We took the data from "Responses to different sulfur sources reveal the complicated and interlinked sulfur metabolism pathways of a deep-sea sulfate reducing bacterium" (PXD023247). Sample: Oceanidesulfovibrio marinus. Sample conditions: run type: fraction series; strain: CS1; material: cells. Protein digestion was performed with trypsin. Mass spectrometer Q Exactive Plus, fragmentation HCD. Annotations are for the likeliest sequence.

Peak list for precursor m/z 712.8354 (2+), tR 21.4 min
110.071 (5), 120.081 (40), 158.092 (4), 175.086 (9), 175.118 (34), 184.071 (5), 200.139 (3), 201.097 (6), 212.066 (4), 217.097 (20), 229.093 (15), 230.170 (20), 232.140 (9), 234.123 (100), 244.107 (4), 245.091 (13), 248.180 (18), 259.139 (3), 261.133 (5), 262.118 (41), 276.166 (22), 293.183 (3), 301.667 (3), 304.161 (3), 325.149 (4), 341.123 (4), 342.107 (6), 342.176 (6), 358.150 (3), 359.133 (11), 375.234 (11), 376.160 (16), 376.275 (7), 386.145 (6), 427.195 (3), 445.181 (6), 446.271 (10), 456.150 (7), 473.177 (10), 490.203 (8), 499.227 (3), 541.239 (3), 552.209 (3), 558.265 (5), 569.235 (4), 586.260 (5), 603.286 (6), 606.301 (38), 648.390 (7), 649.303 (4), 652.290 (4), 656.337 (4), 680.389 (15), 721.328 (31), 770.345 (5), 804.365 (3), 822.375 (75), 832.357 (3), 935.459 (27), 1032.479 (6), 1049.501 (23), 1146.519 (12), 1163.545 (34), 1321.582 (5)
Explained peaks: {"F immonium": 120.08, "y1-17": 158.09, "y1": 175.12, "int NN-28": 201.10, "int NN": 229.09, "a2": 234.12, "b2-18": 244.11, "b2-17": 245.09, "y2-17": 259.14, "b2": 262.12, "y2": 276.17, "int NNL": 342.18, "b3-18": 358.15, "b3-17": 359.13, "y3": 375.23, "b3": 376.16, "y4": 446.27, "b4-17": 473.18, "b4": 490.20, "b5-17": 586.26, "b5": 603.29, "y5": 606.30, "y6": 721.33, "y7-18": 804.37, "y7": 822.38, "y8": 935.46, "y9-17": 1032.48, "y9": 1049.50, "y10-17": 1146.52, "y10": 1163.55}
Proposed peptide: NFNNLTDC[+57.0215]AVTR (0.99)
Monoisotopic mass: 1423.6514 Da; Precursor mass error: +3.4 ppm; Intensity explained: 74%; Cleavages seen: 10 of 11; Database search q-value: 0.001; Observed mass: 1423.656 Da